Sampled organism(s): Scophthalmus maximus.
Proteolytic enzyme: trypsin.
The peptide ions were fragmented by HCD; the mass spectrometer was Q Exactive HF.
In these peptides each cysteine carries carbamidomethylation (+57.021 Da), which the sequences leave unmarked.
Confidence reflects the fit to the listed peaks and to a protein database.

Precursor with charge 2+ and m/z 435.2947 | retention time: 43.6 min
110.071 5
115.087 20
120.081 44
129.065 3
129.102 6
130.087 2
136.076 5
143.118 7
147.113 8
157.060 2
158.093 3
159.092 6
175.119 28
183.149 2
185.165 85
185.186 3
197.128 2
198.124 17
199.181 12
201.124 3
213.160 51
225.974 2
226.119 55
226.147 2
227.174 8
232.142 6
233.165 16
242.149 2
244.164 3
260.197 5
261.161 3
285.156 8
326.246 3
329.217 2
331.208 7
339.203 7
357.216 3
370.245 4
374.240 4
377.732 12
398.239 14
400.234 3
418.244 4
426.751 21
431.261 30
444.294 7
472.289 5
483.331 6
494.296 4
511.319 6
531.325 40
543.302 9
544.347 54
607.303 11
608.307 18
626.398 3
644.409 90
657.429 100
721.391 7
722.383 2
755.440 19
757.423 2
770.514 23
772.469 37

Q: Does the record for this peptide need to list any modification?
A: No, none.

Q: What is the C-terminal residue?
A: Lysine, K.

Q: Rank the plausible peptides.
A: VLILGNLK
Certainty: 0.99

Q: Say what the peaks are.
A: 129.102 (y1-H2O) | 130.087 (y1-NH3) | 147.113 (y1) | 185.165 (a2) | 213.160 (b2) | 260.197 (y2) | 285.156 (LGN internal) | 326.246 (b3) | 329.217 (y6²⁺) | 357.216 (y3-NH3) | 374.240 (y3) | 398.239 (ILGN internal) | 431.261 (y4) | 544.347 (y5) | 657.429 (y6) | 770.514 (y7)

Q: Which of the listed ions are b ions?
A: b2 and b3.